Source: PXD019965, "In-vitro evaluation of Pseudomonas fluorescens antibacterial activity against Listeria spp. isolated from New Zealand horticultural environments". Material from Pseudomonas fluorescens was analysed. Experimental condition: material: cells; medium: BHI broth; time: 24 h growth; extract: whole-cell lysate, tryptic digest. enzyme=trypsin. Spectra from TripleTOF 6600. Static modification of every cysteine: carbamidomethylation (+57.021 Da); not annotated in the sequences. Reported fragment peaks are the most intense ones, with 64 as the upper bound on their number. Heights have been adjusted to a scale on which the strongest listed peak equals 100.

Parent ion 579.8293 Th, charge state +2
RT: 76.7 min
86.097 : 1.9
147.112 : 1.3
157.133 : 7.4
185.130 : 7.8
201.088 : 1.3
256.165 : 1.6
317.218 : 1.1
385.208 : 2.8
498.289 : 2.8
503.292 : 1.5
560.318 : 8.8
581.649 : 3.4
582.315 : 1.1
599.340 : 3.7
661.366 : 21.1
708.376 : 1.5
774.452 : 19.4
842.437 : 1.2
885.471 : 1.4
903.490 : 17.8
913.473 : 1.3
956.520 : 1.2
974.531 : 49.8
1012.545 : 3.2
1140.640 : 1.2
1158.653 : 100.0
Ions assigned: 147.11 -> y1 +K | 317.22 -> y3 +AV | 503.29 -> y4 +W | 560.32 -> y5 +G | 661.37 -> y6 +T | 774.45 -> y7 +L | 903.49 -> y8 +E | 974.53 -> y9 +A | 185.13 -> b2 +AL | 256.17 -> b3 +A | 385.21 -> b4 +E | 498.29 -> b5 +L | 599.34 -> b6 +T | 842.44 -> b8 +GW | 913.47 -> b9 +A | 1012.55 -> b10 +V | 885.47 -> y8-H2O | 956.52 -> y9-H2O | 157.13 -> a2 | 1158.65 -> prec | 201.09 -> int(AE) | 86.10 -> immonium L/I
Proposed sequence: ALAELTGWAVK [99%]
PTMs: none | Error: -0.4 ppm | Share of listed intensity explained: 97% | Bonds covered: 9 of 10 | From protein: Succinate--CoA ligase [ADP-forming] subunit alpha (sucD, A0A0P8X0W8) | Taxon: Pseudomonas fluorescens | Measured neutral mass: 1157.644 Da | Residues the ladder does not order: A1-L2